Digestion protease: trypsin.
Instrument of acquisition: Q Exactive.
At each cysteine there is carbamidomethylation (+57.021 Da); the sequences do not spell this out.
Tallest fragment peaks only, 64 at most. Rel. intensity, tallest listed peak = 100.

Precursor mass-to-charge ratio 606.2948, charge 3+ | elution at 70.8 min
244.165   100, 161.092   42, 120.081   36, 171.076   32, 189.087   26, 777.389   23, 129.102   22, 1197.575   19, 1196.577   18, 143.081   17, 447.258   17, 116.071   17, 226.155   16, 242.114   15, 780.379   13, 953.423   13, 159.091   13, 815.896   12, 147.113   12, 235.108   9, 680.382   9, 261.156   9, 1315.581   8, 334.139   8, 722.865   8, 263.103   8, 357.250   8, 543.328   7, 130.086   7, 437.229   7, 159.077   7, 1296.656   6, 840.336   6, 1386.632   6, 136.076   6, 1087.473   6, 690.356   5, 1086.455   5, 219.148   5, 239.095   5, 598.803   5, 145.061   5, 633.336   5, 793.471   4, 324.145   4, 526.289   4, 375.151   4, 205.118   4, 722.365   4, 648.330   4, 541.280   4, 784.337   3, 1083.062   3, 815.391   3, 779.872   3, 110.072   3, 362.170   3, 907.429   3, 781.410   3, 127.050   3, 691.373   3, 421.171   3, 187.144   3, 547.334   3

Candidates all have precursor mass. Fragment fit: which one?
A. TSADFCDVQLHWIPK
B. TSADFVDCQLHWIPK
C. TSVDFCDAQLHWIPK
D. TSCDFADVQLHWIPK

B, that is, TSADFVDCQLHWIPK.

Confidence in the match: 0.99
Peak assignments:
ion	m/z
imm. H	110.07
imm. F	120.08
y1-18	129.10
y1-17	130.09
y1	147.11
internal-SA	159.08
imm. W	159.09
a2	161.09
b2-18	171.08
b2	189.09
y2-18	226.16
internal-DF-28	235.11
b3-18	242.11
y2	244.17
internal-DF	263.10
internal-HW	324.15
internal-ADF	334.14
y3	357.25
internal-DFV	362.17
b4	375.15
internal-SADF	421.17
internal-LHW	437.23
y8^2	541.28
y4	543.33
y9^2	598.80
y10^2	648.33
y5	680.38
y6	793.47
y9	1196.58
y9+i	1197.58